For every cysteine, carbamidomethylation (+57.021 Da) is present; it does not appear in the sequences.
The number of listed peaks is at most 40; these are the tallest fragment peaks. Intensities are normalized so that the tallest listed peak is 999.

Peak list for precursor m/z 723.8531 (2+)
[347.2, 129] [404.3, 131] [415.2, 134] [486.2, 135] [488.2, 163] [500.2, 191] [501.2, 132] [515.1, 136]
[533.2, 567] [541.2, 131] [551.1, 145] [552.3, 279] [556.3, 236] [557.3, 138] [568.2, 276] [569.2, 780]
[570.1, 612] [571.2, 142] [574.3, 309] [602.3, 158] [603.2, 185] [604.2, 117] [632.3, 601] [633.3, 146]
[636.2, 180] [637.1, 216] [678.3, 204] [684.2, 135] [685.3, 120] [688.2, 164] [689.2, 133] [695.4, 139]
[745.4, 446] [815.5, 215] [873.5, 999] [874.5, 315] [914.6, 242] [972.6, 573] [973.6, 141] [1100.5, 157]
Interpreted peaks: nothing assigned
Peptide: no peptide assigned
Precursor neutral mass: 1445.692 Da

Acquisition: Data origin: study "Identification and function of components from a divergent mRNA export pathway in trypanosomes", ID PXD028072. The sample derives from Trypanosoma cruzi Dm28c. Recorded for this sample: strain: Dm28c; treatment: pull-down bait TceIF4AIII. enzyme=trypsin. The measurements were made on LTQ Orbitrap XL ETD. Expect fragment mass errors of up to 0.5 m/z.